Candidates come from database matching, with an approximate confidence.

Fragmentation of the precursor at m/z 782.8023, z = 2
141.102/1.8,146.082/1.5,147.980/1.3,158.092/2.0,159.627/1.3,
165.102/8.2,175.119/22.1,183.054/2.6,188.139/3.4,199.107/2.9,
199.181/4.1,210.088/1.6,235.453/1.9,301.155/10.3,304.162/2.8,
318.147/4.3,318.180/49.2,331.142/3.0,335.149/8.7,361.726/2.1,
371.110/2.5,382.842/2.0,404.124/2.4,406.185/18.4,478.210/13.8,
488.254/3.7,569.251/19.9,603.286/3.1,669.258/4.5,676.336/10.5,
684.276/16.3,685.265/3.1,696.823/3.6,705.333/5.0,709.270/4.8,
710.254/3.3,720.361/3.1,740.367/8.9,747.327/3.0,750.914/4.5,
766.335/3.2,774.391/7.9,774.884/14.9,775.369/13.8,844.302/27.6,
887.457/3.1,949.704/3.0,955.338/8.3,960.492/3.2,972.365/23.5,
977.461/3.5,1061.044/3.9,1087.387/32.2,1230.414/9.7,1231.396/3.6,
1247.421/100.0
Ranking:
#1 (+42.01)-FKC(+57.02)DQC(+57.02)DYAC(+57.02)R: moderate
#2 FK(+42.01)C(+57.02)DQC(+57.02)DYAC(+57.02)R: very weak
Taxon: Homo sapiens
Peak annotations for the first candidate:
141.102/1.8 = ?,146.082/1.5 = ?,147.980/1.3 = ?,158.092/2.0 = y1-NH3,159.627/1.3 = ?,
165.102/8.2 = ?,175.119/22.1 = y1,183.054/2.6 = ?,188.139/3.4 = ?,199.107/2.9 = ?,
199.181/4.1 = ?,210.088/1.6 = ?,235.453/1.9 = ?,301.155/10.3 = b2-NH3,304.162/2.8 = ?,
318.147/4.3 = ?,318.180/49.2 = b2,331.142/3.0 = ?,335.149/8.7 = y2,361.726/2.1 = ?,
371.110/2.5 = ?,382.842/2.0 = ?,404.124/2.4 = C(+57.02)DQ internal,406.185/18.4 = y3,478.210/13.8 = b3,
488.254/3.7 = ?,569.251/19.9 = y4,603.286/3.1 = ?,669.258/4.5 = ?,676.336/10.5 = ?,
684.276/16.3 = y5,685.265/3.1 = ?,696.823/3.6 = ?,705.333/5.0 = ?,709.270/4.8 = ?,
710.254/3.3 = ?,720.361/3.1 = ?,740.367/8.9 = ?,747.327/3.0 = ?,750.914/4.5 = ?,
766.335/3.2 = ?,774.391/7.9 = ?,774.884/14.9 = ?,775.369/13.8 = ?,844.302/27.6 = y6,
887.457/3.1 = ?,949.704/3.0 = ?,955.338/8.3 = y7-NH3,960.492/3.2 = ?,972.365/23.5 = y7,
977.461/3.5 = ?,1061.044/3.9 = ?,1087.387/32.2 = y8,1230.414/9.7 = ?,1231.396/3.6 = ?,
1247.421/100.0 = y9

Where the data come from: The specimen is from Homo sapiens. Conditions of this sample: run type: fraction series; strain: Jurkat; material: cell lysate; extract: ubiquitinated peptides (COFRADIC enrichment); method: Q Exactive. Digestion: trypsin. Fragment ions were generated by HCD.